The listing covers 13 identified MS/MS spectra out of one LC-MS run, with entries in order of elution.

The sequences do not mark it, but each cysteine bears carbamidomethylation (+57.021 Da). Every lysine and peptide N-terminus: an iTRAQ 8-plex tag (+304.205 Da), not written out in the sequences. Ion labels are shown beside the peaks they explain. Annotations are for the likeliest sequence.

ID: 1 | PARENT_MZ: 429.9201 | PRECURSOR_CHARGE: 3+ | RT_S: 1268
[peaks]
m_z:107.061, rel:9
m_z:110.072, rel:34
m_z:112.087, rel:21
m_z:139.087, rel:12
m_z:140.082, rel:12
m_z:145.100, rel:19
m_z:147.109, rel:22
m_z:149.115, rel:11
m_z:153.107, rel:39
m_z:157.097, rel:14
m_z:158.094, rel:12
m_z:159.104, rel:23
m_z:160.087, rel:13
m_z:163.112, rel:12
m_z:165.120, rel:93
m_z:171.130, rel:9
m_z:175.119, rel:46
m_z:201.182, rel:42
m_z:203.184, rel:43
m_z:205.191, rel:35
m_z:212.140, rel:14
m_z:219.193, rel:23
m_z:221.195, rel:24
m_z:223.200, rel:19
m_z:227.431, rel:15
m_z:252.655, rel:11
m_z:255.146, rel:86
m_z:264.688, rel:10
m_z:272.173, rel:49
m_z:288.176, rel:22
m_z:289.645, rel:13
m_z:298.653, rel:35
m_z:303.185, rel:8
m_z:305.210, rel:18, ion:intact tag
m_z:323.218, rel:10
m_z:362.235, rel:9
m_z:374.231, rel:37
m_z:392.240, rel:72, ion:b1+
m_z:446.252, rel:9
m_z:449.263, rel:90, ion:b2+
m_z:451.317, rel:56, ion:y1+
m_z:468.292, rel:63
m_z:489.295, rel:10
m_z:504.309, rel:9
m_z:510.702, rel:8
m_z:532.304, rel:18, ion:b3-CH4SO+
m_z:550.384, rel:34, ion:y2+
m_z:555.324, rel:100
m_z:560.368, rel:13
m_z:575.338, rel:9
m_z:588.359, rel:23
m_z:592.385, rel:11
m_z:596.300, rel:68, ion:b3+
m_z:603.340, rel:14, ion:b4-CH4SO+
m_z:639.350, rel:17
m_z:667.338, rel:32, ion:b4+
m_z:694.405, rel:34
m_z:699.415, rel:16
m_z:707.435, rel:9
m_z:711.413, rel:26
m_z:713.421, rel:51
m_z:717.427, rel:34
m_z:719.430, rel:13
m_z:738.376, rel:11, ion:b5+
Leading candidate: SGM[+15.9949]AAVK 99%
Modifications: oxidation on M3
Precursor mass error: -7.2 ppm
Bonds covered: 6 of 6

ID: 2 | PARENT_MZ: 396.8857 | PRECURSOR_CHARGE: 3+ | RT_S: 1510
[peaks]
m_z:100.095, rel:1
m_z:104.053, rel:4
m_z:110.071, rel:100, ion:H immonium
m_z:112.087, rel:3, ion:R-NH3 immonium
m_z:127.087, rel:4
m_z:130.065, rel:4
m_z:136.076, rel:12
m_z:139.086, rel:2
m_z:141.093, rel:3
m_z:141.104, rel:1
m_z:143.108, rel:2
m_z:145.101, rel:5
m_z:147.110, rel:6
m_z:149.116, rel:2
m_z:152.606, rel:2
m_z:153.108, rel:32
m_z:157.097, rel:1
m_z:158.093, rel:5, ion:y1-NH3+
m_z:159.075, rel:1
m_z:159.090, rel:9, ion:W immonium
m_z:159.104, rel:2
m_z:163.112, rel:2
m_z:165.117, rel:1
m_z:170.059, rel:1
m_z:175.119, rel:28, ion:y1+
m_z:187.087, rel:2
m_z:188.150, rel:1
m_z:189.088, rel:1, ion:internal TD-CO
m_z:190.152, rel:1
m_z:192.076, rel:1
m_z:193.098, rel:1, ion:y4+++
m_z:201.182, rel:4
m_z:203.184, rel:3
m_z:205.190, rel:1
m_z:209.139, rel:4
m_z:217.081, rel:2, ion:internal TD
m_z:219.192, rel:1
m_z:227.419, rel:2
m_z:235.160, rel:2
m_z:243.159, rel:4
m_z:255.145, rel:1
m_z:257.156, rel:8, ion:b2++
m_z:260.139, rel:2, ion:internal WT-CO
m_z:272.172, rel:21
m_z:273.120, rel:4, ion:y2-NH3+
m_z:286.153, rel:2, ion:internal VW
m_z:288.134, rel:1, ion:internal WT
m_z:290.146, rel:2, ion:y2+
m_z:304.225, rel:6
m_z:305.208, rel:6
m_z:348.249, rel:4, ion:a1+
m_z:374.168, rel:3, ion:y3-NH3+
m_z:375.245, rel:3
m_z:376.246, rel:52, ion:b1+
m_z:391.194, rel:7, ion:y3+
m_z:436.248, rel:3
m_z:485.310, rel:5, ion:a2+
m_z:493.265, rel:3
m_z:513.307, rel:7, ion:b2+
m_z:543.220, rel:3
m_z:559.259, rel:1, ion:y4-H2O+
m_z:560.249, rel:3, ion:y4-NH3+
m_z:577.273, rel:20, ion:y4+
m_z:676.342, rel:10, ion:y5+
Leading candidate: AHVWTDR 99%
Modifications: only the fixed ones
Precursor mass error: -0.1 ppm
Bonds covered: 6 of 6

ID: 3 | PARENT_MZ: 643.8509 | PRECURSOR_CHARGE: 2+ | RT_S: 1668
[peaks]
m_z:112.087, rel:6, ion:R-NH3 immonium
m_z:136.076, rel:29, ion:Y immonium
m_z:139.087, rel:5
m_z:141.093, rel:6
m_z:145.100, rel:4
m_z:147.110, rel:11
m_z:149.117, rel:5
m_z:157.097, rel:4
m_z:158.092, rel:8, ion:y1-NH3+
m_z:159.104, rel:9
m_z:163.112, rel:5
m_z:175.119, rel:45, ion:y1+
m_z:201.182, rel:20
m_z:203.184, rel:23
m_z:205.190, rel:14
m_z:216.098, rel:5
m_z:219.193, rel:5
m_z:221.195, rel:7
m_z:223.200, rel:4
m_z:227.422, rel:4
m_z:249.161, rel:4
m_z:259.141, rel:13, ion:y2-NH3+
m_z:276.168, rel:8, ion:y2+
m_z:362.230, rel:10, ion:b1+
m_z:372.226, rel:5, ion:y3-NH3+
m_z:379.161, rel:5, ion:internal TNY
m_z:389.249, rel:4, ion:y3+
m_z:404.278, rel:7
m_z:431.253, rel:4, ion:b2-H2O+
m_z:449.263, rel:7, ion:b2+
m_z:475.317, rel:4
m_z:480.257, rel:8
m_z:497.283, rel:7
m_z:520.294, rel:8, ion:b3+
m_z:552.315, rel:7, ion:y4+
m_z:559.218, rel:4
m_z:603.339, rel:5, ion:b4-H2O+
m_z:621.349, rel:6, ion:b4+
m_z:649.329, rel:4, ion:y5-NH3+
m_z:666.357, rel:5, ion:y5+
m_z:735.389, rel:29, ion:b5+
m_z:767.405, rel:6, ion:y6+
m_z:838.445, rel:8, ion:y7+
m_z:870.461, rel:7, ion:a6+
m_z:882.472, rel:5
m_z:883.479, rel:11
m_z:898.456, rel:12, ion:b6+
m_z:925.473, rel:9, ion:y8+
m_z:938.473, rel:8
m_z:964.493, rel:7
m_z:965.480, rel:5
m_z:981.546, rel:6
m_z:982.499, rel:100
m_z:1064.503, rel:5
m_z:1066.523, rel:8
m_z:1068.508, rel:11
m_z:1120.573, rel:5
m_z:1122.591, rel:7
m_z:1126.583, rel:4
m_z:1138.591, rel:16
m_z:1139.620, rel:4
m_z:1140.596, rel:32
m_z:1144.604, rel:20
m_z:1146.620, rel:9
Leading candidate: GSATNYITR 99%
Modifications: only the fixed ones
Precursor mass error: -4.7 ppm
Bonds covered: 8 of 8
Protein match: Pescadillo homolog (PES1, A0A8C2SA03)

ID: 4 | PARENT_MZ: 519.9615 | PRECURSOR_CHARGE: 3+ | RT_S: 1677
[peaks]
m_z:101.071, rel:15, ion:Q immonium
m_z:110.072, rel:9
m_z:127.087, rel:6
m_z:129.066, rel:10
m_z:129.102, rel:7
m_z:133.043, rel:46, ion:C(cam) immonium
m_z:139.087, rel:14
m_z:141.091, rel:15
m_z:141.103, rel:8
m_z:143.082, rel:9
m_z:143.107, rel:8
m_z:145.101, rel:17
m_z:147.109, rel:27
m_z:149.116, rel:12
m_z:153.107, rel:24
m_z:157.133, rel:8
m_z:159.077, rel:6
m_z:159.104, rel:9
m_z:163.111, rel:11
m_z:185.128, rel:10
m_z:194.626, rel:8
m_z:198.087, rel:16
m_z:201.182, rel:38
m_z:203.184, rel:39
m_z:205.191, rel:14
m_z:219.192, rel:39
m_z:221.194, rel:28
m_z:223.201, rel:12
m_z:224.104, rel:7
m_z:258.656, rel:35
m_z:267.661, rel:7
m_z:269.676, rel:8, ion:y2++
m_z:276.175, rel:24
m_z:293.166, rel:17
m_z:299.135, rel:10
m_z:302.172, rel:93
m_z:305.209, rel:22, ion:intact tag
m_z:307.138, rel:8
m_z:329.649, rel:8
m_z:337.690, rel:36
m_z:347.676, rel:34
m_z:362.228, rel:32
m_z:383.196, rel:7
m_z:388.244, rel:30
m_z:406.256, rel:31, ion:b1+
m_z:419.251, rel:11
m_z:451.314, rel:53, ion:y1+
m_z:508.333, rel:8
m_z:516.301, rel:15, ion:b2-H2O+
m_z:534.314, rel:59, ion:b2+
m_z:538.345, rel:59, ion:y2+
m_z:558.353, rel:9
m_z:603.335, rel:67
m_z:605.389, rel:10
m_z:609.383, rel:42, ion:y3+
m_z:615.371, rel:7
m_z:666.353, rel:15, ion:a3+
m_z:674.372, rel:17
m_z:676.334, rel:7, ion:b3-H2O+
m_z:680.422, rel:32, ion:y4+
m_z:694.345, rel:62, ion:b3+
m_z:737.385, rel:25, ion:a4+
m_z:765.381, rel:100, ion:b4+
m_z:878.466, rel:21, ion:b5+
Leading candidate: TQCALAASK 90%
Modifications: only the fixed ones
Precursor mass error: -11.5 ppm
Bonds covered: 8 of 8

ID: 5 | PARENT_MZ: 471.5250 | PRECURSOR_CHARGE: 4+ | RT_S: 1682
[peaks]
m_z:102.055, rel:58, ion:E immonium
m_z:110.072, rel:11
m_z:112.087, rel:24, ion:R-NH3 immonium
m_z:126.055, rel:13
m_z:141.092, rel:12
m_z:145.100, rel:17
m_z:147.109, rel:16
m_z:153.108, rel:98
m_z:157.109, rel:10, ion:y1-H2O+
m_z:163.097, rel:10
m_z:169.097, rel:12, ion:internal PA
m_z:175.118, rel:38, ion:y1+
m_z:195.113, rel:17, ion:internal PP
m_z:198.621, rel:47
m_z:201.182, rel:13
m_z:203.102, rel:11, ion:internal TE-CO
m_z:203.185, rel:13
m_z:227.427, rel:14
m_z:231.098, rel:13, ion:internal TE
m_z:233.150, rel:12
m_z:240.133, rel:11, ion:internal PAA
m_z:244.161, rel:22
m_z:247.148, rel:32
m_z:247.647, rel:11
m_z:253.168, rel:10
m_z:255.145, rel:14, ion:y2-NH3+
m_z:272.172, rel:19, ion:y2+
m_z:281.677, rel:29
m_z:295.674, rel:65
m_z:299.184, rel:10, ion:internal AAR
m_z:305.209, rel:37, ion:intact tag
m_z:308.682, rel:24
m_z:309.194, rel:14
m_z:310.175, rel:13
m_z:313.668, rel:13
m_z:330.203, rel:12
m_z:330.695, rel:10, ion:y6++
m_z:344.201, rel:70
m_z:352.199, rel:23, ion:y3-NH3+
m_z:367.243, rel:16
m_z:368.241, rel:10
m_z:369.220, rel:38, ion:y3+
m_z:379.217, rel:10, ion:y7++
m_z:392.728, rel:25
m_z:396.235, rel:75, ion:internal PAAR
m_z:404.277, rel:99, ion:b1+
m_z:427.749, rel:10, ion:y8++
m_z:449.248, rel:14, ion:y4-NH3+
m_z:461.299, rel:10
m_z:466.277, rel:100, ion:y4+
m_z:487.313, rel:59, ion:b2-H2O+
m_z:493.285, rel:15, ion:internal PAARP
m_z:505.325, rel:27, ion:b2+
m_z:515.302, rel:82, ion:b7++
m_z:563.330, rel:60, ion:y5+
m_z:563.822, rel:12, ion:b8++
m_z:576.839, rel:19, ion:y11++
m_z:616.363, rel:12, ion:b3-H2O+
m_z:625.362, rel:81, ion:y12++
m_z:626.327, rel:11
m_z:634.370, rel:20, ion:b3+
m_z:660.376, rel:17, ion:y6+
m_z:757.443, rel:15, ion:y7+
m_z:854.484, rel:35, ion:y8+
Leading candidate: VTEPAARPPPPPPPR 99%
Modifications: only the fixed ones
Precursor mass error: -1.2 ppm
Bonds covered: 12 of 14

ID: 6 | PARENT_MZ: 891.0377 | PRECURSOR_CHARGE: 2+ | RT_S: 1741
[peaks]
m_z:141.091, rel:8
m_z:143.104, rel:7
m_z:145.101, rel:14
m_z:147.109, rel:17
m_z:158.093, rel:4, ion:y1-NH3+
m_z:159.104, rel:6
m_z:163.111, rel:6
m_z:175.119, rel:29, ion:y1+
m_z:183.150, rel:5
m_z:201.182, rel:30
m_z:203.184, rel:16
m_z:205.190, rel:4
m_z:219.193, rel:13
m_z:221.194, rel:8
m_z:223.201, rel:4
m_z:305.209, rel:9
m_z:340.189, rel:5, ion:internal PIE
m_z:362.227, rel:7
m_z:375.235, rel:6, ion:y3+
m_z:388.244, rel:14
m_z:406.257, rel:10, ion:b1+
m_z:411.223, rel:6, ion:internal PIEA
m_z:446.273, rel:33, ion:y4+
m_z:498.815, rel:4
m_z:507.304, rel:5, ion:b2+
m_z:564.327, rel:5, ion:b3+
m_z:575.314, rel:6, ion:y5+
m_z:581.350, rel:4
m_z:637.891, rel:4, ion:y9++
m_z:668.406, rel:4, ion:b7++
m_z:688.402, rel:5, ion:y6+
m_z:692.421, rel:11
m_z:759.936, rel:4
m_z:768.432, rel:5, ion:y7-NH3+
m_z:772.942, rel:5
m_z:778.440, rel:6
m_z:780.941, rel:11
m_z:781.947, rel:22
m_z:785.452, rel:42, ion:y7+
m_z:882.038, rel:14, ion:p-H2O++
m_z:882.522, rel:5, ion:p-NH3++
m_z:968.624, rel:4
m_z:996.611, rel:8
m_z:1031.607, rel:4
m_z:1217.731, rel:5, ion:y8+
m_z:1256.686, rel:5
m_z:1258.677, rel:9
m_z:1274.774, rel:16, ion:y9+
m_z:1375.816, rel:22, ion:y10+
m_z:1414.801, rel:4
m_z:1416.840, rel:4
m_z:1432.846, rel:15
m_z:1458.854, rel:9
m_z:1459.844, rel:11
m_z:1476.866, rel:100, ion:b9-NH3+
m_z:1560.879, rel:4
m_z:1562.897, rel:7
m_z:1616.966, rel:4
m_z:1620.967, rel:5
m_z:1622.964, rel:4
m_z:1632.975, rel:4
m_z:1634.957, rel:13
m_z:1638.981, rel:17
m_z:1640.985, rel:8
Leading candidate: TTGKPIEASIR 99%
Modifications: only the fixed ones
Precursor mass error: -3.3 ppm
Bonds covered: 9 of 10

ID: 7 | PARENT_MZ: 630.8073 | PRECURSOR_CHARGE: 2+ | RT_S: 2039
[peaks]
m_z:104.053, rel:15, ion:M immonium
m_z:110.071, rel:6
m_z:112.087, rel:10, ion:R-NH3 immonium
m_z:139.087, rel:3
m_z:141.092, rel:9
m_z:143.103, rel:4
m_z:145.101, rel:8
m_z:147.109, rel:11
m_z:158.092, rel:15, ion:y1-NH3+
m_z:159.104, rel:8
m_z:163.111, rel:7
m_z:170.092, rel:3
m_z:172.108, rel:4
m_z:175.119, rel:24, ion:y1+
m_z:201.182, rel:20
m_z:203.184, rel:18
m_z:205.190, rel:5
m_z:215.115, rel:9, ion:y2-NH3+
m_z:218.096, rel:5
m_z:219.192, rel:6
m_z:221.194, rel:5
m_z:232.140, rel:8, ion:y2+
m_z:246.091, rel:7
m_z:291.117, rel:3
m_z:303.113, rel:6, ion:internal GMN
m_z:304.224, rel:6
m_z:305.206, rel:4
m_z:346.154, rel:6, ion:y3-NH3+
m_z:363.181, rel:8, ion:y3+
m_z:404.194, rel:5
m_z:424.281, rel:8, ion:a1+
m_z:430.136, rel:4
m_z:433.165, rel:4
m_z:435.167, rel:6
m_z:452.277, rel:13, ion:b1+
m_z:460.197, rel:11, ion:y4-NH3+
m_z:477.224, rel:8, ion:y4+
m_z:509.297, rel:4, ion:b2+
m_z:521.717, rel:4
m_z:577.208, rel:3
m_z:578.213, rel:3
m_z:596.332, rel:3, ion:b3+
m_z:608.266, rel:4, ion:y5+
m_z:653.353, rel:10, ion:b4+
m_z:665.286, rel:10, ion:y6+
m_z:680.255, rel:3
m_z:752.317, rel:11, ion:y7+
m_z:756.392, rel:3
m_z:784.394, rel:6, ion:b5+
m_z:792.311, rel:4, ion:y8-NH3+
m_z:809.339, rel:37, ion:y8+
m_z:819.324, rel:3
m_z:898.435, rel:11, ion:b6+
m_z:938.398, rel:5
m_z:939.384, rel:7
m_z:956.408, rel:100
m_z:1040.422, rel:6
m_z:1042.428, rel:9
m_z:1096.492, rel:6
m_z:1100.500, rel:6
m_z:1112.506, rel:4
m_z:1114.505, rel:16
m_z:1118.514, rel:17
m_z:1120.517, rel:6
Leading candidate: FGSGMNMGR 99%
Modifications: only the fixed ones
Precursor mass error: -4.5 ppm
Bonds covered: 8 of 8

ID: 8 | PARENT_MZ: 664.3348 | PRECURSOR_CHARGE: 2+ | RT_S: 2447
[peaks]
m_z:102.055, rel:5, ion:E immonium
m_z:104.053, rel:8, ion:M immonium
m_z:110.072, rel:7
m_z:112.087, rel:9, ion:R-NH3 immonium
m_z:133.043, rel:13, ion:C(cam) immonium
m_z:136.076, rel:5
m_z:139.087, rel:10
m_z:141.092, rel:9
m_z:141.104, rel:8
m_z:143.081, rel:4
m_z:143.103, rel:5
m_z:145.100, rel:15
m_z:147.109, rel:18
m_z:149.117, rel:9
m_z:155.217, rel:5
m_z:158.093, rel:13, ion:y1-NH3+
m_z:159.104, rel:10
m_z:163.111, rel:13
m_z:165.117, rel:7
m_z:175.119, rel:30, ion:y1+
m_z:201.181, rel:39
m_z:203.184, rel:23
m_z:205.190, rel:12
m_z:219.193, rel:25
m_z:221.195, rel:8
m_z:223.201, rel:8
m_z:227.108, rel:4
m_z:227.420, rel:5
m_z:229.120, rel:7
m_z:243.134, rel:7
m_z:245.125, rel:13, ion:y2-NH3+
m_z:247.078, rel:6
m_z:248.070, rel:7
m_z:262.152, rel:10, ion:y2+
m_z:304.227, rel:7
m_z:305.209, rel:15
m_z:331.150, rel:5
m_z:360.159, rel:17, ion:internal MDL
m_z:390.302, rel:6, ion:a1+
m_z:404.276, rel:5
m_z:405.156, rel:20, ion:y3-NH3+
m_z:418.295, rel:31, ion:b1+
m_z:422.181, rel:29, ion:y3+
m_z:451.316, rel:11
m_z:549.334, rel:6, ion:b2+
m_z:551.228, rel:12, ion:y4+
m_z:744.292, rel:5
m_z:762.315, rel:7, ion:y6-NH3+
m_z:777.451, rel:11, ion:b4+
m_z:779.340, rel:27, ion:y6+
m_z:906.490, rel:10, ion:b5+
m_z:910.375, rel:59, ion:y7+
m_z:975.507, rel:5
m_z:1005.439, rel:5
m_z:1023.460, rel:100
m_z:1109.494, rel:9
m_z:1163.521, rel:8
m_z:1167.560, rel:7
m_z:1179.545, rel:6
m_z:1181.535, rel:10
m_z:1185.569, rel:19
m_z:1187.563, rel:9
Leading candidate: LMDLECSR 99%
Modifications: only the fixed ones
Precursor mass error: -2.1 ppm
Bonds covered: 6 of 7

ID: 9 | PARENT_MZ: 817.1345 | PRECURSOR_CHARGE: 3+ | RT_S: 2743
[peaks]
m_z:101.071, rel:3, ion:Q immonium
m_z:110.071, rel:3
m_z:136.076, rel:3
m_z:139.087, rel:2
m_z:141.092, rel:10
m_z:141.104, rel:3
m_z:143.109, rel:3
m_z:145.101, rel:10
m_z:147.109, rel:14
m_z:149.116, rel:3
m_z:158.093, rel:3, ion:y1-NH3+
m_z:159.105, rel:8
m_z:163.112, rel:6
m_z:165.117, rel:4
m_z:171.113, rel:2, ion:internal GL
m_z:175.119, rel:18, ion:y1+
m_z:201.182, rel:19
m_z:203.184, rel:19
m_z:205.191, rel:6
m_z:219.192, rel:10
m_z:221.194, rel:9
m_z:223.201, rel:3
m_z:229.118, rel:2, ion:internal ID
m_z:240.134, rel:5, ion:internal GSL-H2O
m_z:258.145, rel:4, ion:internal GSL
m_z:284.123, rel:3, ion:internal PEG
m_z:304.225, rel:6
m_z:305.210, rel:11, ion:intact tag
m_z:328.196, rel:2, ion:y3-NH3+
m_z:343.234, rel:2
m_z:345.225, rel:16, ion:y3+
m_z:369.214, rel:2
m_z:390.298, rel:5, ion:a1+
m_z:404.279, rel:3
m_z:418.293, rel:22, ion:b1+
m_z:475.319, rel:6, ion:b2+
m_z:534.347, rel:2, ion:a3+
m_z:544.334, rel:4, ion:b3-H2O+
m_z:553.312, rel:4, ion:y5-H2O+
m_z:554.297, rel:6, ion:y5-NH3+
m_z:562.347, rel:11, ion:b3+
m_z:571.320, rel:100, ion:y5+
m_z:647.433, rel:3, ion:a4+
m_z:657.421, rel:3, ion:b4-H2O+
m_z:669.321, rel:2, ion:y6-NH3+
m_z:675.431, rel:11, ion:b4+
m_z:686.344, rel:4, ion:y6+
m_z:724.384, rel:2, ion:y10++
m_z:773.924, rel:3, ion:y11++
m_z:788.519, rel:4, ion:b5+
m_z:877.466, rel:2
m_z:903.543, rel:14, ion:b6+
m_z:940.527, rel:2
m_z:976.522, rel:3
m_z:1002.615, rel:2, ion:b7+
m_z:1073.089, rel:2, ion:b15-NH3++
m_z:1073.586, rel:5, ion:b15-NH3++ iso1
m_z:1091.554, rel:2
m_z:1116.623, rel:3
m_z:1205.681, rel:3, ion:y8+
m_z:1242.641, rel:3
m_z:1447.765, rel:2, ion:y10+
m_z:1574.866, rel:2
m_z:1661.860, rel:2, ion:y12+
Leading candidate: IGSLIDVNQSKDPEGLR 99%
Modifications: only the fixed ones
Precursor mass error: +0.8 ppm
Bonds covered: 12 of 16

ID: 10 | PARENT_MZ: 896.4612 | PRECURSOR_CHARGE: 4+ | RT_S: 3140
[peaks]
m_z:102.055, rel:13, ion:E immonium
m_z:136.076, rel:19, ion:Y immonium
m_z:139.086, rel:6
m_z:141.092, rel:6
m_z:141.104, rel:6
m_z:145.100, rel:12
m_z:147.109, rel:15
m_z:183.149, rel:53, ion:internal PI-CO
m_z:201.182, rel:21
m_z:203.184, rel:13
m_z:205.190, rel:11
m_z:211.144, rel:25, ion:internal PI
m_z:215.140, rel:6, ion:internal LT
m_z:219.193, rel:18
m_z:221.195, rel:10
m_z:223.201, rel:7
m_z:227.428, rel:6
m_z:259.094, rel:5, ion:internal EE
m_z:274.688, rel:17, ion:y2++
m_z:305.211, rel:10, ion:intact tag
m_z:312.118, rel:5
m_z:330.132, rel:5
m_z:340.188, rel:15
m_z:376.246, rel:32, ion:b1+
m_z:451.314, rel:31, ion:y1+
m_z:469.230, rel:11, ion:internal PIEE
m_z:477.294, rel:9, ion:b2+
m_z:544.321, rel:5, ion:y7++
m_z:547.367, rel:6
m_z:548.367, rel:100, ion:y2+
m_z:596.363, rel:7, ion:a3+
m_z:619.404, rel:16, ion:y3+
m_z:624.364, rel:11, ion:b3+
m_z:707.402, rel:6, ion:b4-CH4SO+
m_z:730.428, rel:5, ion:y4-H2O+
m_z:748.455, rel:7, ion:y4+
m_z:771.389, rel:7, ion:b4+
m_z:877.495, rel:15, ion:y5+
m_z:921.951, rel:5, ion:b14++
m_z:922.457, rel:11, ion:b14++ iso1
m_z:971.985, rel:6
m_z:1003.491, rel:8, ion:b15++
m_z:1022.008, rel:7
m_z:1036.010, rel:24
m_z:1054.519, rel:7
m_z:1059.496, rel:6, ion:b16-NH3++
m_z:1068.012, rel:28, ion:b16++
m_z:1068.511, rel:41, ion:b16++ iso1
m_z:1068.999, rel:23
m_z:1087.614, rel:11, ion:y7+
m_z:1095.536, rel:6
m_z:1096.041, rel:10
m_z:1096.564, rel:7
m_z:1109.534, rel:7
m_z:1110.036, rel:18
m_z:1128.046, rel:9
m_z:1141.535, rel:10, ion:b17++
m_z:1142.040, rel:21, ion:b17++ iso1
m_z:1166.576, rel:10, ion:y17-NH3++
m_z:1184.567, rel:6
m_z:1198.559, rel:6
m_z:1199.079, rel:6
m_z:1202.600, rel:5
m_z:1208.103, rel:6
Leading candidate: ATFM[+15.9949]VGSYGPRPEEYEFLTPIEEAPK 99%
Modifications: oxidation on M4
Precursor mass error: -1.6 ppm
Bonds covered: 14 of 25

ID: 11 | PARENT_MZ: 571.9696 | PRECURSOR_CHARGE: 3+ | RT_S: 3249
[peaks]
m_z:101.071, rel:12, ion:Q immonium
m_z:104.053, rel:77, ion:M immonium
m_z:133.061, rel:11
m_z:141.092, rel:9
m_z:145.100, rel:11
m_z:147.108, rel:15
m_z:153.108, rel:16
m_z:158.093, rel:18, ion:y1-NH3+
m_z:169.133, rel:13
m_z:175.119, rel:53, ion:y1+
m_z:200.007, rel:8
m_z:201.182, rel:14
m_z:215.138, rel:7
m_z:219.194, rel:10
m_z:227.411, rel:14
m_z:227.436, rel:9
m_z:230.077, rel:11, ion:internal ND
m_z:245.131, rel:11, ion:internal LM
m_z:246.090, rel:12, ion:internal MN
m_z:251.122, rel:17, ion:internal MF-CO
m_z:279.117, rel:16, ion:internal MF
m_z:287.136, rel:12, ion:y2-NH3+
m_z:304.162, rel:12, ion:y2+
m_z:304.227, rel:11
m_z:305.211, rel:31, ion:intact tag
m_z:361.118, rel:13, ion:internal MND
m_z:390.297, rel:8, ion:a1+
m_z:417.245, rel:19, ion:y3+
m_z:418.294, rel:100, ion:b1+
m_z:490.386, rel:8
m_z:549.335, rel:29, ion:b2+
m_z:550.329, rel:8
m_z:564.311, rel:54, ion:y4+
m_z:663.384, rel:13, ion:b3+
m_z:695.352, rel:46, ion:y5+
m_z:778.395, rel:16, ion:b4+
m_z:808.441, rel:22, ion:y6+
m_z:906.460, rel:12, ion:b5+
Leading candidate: IMNDQLMFLER 99%
Modifications: only the fixed ones
Precursor mass error: -1.6 ppm
Bonds covered: 10 of 10

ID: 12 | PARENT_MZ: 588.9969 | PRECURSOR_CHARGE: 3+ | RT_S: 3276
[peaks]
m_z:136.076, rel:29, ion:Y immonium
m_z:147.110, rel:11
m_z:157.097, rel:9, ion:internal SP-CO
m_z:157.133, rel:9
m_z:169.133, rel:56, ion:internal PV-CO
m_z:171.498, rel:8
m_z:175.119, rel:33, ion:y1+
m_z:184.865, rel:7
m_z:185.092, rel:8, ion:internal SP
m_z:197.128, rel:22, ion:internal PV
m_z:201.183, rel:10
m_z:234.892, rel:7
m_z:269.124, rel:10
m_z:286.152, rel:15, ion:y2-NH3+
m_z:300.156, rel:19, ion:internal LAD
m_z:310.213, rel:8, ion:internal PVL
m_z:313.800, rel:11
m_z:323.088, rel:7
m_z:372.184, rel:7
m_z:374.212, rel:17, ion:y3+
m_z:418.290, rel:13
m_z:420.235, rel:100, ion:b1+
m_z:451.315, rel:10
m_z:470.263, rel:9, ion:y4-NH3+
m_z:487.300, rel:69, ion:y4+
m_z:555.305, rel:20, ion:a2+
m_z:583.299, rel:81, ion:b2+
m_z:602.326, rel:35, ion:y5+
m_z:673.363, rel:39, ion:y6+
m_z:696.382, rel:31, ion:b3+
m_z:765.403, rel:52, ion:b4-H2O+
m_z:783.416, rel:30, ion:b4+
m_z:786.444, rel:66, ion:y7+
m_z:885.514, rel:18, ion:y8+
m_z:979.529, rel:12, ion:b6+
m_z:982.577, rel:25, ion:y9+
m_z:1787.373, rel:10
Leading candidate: DYLSPVLADLAQR 99%
Modifications: only the fixed ones
Precursor mass error: -2.0 ppm
Bonds covered: 11 of 12

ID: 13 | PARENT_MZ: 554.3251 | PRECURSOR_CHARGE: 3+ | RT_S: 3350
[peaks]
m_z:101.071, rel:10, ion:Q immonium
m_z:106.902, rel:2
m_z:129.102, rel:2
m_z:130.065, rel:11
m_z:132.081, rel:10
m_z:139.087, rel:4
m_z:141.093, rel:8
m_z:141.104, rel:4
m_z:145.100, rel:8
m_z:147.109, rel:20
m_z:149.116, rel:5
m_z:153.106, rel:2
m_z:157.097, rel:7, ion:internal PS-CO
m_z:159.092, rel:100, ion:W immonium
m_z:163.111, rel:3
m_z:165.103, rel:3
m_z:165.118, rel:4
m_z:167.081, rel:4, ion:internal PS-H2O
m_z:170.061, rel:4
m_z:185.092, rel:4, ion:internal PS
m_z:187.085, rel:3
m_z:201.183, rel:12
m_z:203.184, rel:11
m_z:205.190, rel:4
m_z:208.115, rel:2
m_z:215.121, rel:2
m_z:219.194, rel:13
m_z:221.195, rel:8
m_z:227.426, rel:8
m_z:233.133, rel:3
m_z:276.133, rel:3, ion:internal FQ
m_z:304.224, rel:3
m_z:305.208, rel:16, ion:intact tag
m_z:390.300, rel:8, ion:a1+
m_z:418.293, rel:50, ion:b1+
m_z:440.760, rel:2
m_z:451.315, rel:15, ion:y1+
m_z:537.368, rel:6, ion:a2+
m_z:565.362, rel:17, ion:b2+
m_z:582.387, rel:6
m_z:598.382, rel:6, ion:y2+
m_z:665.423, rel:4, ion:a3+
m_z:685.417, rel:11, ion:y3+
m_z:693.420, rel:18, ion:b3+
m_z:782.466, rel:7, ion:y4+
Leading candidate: IFQWPSFK 99%
Modifications: only the fixed ones
Precursor mass error: -3.8 ppm
Bonds covered: 7 of 7
Protein match: Uncharacterized protein (LOC102175560, A0A452ETX9)

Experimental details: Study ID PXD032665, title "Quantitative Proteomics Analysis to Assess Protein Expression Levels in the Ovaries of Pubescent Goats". Species sampled: Capra hircus. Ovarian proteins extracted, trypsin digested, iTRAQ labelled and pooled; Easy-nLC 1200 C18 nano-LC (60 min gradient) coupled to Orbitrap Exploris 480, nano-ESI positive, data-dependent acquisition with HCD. Recorded for this sample: strain: Anhui white goat; material: ovary; itraq mix: prepubertal and pubertal ovaries. Protein digestion was performed with trypsin.